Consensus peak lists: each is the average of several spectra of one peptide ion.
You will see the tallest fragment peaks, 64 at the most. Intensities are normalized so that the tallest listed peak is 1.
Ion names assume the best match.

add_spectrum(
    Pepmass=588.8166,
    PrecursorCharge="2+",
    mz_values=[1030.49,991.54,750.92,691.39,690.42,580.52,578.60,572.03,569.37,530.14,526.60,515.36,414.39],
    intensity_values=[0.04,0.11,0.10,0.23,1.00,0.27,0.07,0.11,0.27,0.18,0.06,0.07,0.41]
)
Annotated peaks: 690.42 -> y6, 414.39 -> y4, 691.39 -> y6 isotope, 991.54 -> y9, 1030.49 -> b10
Call: ANDSVYLPGIK
ID confidence: 90%
Calculated mass: 1175.6186 Da; Matched intensity: 62%; Bond coverage: 4 of 10; Order not fixed by the main ion series: A1-N2, D3-V5, Y6-L7, P8-I10

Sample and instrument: The sample analysed here came from Plasmodium falciparum. Fragmentation by CID. Expect fragment mass errors of up to 0.5 m/z.